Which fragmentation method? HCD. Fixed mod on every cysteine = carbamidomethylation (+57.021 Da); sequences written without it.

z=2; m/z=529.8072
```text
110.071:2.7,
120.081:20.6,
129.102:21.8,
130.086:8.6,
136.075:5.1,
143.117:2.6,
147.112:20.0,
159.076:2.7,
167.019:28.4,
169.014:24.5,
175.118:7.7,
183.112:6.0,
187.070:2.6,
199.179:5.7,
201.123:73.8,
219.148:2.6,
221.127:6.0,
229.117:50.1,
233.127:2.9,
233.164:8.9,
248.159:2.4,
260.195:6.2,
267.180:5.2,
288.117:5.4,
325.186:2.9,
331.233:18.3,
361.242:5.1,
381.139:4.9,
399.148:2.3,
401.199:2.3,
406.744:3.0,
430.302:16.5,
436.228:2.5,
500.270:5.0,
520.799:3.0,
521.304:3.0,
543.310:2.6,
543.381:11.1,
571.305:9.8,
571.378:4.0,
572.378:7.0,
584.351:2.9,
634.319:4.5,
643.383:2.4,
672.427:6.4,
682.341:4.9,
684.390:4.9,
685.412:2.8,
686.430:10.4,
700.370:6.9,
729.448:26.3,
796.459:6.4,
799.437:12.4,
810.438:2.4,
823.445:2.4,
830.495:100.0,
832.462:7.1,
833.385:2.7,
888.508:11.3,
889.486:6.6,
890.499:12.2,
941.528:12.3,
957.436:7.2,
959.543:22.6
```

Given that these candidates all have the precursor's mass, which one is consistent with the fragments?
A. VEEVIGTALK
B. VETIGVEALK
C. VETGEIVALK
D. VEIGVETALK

The answer is C. The number of matched b and y ions is 6 for A, 8 for B, 10 for C and 6 for D.

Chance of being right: 0.99
Peak assignments: 830.495 y8, 201.123 a2, 229.117 b2, 729.448 y7, 959.543 y9, 129.102 y1-H2O, 147.112 y1, 331.233 y3, 430.302 y4, 941.528 y9-H2O, 543.381 y5, 130.086 y1-NH3, 672.427 y6, 260.195 y2, 288.117 int ETG, 406.744 y8-H2O++, 521.304 prec-H2O++ M+1, 520.799 prec-H2O++, 159.076 int TG, 187.070 int GE, 401.199 int TGEI